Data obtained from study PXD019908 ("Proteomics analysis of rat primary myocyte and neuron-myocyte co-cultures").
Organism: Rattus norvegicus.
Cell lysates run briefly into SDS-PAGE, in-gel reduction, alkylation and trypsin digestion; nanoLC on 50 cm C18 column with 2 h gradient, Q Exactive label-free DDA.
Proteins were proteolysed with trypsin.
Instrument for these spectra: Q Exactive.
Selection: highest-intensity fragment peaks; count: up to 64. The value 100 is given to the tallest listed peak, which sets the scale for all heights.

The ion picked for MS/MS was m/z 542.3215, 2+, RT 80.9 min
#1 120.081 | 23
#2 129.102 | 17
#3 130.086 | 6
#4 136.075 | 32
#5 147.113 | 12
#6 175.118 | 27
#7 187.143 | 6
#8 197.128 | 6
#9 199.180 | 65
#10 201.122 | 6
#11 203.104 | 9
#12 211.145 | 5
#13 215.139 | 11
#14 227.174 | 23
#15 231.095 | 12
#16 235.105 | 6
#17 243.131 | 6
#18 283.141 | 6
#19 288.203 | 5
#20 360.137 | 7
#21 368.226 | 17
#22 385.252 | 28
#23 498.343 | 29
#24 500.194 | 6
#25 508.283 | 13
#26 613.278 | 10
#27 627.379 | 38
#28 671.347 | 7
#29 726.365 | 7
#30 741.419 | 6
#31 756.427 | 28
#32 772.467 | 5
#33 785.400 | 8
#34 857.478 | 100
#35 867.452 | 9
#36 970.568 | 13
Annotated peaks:
m/z 175.12: y_1
m/z 187.14: LT-CO internal
m/z 197.13: LT-H2O internal
m/z 199.18: a_2
m/z 203.10: TE-CO internal
m/z 211.15: LP internal
m/z 215.14: LT internal
m/z 227.17: b_2
m/z 231.10: TE internal
m/z 288.20: y_2
m/z 360.14: TEE internal
m/z 368.23: y_3-NH3
m/z 385.25: y_3
m/z 498.34: y_4
m/z 627.38: y_5
m/z 756.43: y_6
m/z 857.48: y_7
m/z 970.57: y_8
Likeliest peptide: LLTEELPLR (prob. 0.99)
Calculated monoisotopic mass: 1082.6336 Da; Mass error: -4.7 ppm; Cleavages seen: 8 of 8; Protein match: Dystrophin (Dmd, P11530); Organism: Rattus norvegicus